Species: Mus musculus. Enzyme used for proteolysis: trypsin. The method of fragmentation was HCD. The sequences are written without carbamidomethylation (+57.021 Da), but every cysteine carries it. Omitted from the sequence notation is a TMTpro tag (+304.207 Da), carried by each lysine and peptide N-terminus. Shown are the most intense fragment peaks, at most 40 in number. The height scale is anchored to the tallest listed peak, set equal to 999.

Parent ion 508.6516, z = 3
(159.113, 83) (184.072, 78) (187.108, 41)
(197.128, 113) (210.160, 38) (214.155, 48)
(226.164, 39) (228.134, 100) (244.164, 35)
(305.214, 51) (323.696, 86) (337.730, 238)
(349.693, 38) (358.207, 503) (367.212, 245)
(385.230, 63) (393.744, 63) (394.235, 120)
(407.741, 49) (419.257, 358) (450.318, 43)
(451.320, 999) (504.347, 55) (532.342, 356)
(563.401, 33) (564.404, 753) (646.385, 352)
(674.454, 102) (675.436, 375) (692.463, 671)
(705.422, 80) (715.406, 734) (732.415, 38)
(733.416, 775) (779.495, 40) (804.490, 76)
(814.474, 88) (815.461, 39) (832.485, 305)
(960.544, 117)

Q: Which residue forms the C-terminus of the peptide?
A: It is lysine (K).

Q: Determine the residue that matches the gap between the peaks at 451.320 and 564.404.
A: The spacing comes out at 113.084. That corresponds to leucine or isoleucine (L/I), residue mass 113.084.

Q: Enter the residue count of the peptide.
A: A total of 8 residues.

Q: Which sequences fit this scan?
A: NINSVQLK
Probability: 99%

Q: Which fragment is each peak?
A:
451.320  y1
733.416  b4
564.404  y2
715.406  b4-H2O
692.463  y3
675.436  y3-NH3
419.257  b1
532.342  b2
646.385  b3
832.485  b5
960.544  b6
674.454  y3-H2O
228.134  int(IN)
814.474  b5-H2O
159.113  int(SV-CO)
705.422  a4
804.490  a5
504.347  a2
305.214  intact tag
187.108  int(SV)
815.461  b5-NH3
226.164  y1²⁺

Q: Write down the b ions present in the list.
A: b1, b2, b3, b4, b5 and b6.

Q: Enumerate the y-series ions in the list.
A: y1, y2 and y3.

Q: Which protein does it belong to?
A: Cytoskeleton-associated protein 5 (Ckap5, A2AGT5), residues 205 to 212.

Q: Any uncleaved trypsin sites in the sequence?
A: The peptide contains none.